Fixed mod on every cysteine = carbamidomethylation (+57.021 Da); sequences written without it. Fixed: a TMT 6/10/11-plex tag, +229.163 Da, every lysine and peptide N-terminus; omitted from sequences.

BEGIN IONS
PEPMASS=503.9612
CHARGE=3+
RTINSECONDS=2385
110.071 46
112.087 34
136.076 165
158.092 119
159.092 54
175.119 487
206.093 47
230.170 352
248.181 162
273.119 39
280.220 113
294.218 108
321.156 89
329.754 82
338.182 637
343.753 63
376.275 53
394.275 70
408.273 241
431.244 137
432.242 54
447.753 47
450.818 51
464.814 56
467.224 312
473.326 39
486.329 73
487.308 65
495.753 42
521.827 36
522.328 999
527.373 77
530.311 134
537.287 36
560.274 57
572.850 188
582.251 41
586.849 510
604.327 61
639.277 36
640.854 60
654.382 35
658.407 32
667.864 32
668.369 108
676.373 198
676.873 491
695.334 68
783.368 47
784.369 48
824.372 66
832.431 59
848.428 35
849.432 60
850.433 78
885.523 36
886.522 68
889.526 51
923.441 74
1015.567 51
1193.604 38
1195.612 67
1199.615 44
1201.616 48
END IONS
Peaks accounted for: 175.119 = y_1 +R, 338.182 = y_2 +Y, 467.224 = y_3 +E, 582.251 = y_4 +D, 695.334 = y_5 +L, 824.372 = y_6 +E, 923.441 = y_7 +V, 294.218 = b_1 2+ +K, 343.753 = b_2 2+ +V, 408.273 = b_3 2+ +E, 464.814 = b_4 2+ +L, 522.328 = b_5 2+ +D, 586.849 = b_6 2+ +E, 158.092 = y_1-NH3, 321.156 = y_2-NH3, 112.087 = R-NH3 immonium, 136.076 = Y immonium, 230.170 = whole tag
Top candidate: KVELDEYR
Confidence: 99%
Modified residues: only the fixed ones; Formula: C62[13C]8H114N14[15N]2O20; Calculated monoisotopic mass: 1508.8604 Da; Matched intensity: 56%; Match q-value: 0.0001; Protein match: Structural maintenance of chromosomes protein 5 (Smc5, Q8CG46); Precursor neutral mass: 1508.862 Da

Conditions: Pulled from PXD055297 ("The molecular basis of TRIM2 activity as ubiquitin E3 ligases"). The study's record names Homo sapiens and Mus musculus. The sample: method: TMT isobaric labelling, high pH reversed-phase fractionation, nanoLC-MS/MS DDA; fraction: fraction 11. Digestion: trypsin. The data were collected using HCD fragmentation.